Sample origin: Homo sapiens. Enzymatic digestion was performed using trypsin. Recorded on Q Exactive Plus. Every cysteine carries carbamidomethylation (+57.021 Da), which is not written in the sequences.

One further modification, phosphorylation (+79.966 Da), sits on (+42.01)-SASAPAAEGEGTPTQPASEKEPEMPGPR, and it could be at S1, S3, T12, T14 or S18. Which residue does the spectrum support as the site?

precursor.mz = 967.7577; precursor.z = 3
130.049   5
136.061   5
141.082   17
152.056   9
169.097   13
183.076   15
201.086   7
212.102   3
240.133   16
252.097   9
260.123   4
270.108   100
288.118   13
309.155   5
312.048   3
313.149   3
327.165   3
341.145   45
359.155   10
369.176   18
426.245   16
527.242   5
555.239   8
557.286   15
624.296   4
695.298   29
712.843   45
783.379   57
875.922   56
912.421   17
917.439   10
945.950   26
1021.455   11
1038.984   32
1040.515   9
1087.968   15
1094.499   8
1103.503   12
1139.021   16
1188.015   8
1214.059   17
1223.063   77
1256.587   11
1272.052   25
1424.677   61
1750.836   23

Judged by y16^2 at 875.922 and y16 at 1750.836, the fit is to T12 and not to T14. The observation of y13^2 at 712.843, y16^2 at 875.922 and y13 at 1424.677 is consistent with T12 and inconsistent with S18. T12 accounts for b3 at 288.118, y20^2 at 1087.968 and y24^2 at 1272.052, which S3 cannot do. Site: T12. Peptide: (+42.01)-SASAPAAEGEGT(+79.97)PTQPASEKEPEMPGPR.

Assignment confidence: near certain
Labelled peaks: b3-H2O at 270.108; y24-H3PO4^2 at 1223.063; y13 at 1424.677; y7 at 783.379; y16^2 at 875.922; y13^2 at 712.843; b4-H2O at 341.145; y20-H3PO4^2 at 1038.984; y18-H3PO4^2 at 945.950; y24^2 at 1272.052; y16 at 1750.836; internal-PAAE at 369.176; y8 at 912.421; internal-APA at 240.133; y22-H3PO4^2 at 1139.021; y4 at 426.245; b2-H2O at 183.076; y20^2 at 1087.968; y5 at 557.286; internal-AP at 169.097; b3 at 288.118; y21-H3PO4^2 at 1103.503; y11 at 1256.587; b4 at 359.155; y17-H3PO4^2 at 917.439; y9 at 1040.515; y22^2 at 1188.015; internal-PAAEGE at 555.239; b2 at 201.086; b6 at 527.242; internal-PTQ-H2O at 309.155; b1 at 130.049; a3 at 260.123; internal-PTQ at 327.165